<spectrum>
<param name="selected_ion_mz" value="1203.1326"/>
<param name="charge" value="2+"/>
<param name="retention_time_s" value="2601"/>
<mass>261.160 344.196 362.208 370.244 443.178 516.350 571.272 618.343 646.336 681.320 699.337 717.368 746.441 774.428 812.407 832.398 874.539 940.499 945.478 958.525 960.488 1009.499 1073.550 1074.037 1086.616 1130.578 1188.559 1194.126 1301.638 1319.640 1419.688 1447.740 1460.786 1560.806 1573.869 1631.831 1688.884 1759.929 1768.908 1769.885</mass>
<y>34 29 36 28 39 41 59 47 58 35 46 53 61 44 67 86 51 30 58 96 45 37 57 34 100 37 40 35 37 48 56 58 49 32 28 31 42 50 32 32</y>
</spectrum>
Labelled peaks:
m/z 516.350: y4
m/z 874.539: y7
m/z 1086.616: y9
m/z 1460.786: y12
m/z 1573.869: y13
m/z 1688.884: y14
m/z 1759.929: y15
m/z 261.160: b2
m/z 362.208: b3
m/z 646.336: b5
m/z 717.368: b6
m/z 832.398: b7
m/z 945.478: b8
m/z 1319.640: b11
m/z 1009.499: b17++
m/z 940.499: y16-NH3++
m/z 344.196: b3-H2O
m/z 1188.559: b10-H2O
m/z 1301.638: b11-H2O
m/z 618.343: a5
m/z 1194.126: p-H2O++
m/z 370.244: int KQI
m/z 443.178: int PDTE
m/z 571.272: int PDTEK
Proposed peptides:
1. LFTFHADIC(cam)TLPDTEKQIKK [99%]
Mods: carbamidomethylation on C9
Elemental formula: C109H173N27O32S
Theoretical neutral mass: 2404.2461 Da
Mass error: +1.9 ppm
Backbone bonds with an ion: 10 of 19
Organism: Bos taurus
Observed mass: 2404.251 Da
Residues whose order the peaks leave open: L1-F2, F4-H5, C9-L11, P12-D13, T14-K16, I18-K20

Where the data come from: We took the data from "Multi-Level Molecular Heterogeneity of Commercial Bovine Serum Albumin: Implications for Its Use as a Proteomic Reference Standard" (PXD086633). In terms of species, the sample is from Bos taurus. Denatured in 6 M guanidine-HCl with DTT, alkylated with iodoacetamide, desalted, trypsin digested overnight (50:1), C18 desalted; 1 pmol analysed by nanoflow LC-MS/MS on a Q Exactive. Recorded for this sample: material: commercial serum albumin preparation; commercial source: Sigma-Aldrich; extract: reduced, carbamidomethylated, trypsin digest. The protease here was trypsin. Spectra were acquired by HCD fragmentation; the instrument was Q Exactive.